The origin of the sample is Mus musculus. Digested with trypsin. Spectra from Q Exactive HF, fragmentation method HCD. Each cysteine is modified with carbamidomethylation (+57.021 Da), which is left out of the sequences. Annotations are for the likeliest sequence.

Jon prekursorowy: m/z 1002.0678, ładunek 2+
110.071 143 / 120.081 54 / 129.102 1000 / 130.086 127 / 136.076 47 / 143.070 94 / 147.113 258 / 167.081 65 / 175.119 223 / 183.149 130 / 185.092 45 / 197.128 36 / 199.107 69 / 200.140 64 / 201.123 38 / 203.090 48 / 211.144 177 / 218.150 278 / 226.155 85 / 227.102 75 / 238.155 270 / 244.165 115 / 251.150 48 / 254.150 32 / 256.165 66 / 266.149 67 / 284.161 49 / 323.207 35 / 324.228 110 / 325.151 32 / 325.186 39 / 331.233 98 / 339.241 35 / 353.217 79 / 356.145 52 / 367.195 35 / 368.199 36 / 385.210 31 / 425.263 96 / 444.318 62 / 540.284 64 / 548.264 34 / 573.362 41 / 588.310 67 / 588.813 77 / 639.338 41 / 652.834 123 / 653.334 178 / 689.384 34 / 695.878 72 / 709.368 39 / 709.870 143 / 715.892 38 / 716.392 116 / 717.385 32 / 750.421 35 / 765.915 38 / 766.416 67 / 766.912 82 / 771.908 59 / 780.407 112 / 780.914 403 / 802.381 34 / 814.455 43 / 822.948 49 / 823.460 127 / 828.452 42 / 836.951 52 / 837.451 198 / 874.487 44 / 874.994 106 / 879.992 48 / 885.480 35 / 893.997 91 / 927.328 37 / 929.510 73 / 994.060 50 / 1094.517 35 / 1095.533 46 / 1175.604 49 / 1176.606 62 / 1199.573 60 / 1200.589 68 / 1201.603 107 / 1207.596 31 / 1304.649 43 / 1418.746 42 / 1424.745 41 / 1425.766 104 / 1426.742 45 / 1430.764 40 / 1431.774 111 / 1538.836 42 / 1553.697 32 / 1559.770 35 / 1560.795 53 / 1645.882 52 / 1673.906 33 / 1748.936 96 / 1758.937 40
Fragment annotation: 129.102 [y1-H2O], 218.150 [y2], 238.155 [b2-H2O], 147.113 [y1], 110.071 [imm H], 130.086 [y1-NH3], 780.407 [b13(2+)], 324.228 [internal PLL], 331.233 [y3], 353.217 [b3], 256.165 [b2], 200.140 [y2-H2O], 444.318 [y4], 836.951 [b14(2+)], 874.487 [y15(2+)], 573.362 [y5], 1424.745 [y12], 1430.764 [b12], 715.892 [b12(2+)], 201.123 [y2-NH3], 339.241 [internal KPL]
Ranking: {"[Formyl]-VKPLLNSIRHEDELLAK": 0.65, "VK[Formyl]PLLNSIRHEDELLAK": 0.20, "none of these": 0.15}
Species: Mus musculus